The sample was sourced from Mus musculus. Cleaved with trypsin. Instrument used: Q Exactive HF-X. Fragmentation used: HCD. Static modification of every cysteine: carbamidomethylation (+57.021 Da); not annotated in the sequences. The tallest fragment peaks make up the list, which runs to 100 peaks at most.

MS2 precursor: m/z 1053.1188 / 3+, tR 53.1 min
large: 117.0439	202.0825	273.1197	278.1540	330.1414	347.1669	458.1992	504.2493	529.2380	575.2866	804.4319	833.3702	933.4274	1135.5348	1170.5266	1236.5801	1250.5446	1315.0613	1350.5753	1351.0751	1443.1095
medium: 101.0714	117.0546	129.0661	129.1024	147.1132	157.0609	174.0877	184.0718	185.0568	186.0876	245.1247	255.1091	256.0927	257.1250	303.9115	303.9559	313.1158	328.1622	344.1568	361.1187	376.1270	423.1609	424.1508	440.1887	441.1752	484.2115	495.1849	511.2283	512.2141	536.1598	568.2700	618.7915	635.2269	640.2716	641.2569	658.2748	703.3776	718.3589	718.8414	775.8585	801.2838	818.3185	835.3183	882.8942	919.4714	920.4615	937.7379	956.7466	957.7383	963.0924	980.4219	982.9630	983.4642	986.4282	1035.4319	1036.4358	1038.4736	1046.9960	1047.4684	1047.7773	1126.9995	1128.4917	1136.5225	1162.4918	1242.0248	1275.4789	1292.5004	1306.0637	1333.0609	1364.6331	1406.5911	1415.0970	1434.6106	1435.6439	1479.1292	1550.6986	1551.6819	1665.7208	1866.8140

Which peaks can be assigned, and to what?
y1 at 147.1132, y2 at 278.1540, y4 at 504.2493, y5 at 575.2866, y6 at 703.3776, y7 at 804.4319, y10 at 1135.5348, y10++ at 568.2700, y11 at 1236.5801, y11++ at 618.7915, y12 at 1364.6331, y14 at 1550.6986, y14++ at 775.8585, y15 at 1665.7208, y15++ at 833.3702, y16++ at 882.8942, y17++ at 933.4274, y18++ at 982.9630, y19++ at 1046.9960, y20++ at 1126.9995, y21++ at 1170.5266, y22++ at 1250.5446, y23++ at 1315.0613, y24++ at 1350.5753, y26++ at 1443.1095, b2 at 202.0825, b3 at 273.1197, b4 at 330.1414, b5 at 458.1992, b6 at 529.2380, b7 at 658.2748, b8 at 818.3185, b12 at 1292.5004, y1-H2O at 129.1024, y19-NH3++ at 1038.4736, y22-NH3++ at 1242.0248, y23-H2O++ at 1306.0637, y26-NH3++ at 1434.6106, b2-H2O at 184.0718, b2-NH3 at 185.0568, b3-H2O at 255.1091, b3-NH3 at 256.0927, b4-NH3 at 313.1158, b5-H2O at 440.1887, b5-NH3 at 441.1752, b6-H2O at 511.2283, b6-NH3 at 512.2141, b7-H2O at 640.2716, b7-NH3 at 641.2569, b8-NH3 at 801.2838, b12-NH3 at 1275.4789, a2 at 174.0877, a3 at 245.1247, internal-AG at 129.0661, internal-GQ at 186.0876, internal-AGQ at 257.1250, internal-AGQA at 328.1622, internal-SAGQ at 344.1568, internal-AEC at 361.1187, internal-SCQ at 376.1270, internal-CSCQ at 536.1598, imm. Q at 101.0714, y18++ M+1 at 983.4642, y24++ M+1 at 1351.0751

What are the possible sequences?
NSAGQAECSCQVTVDDAQTSEN[Deamidated]TKAPEMK
P(correct): 99%

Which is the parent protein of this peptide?
Myosin light chain kinase, smooth muscle (Mylk, Q6PDN3), residues 1196 to 1224.

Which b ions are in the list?
b2, b3, b4, b5, b6, b7, b8 and b12.

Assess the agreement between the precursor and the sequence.
Expected m/z 1053.1167; deviation +2.0 ppm.

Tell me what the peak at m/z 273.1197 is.
That peak, m/z 273.1197, is b3: the first 3 residues (NSA), charge 1+.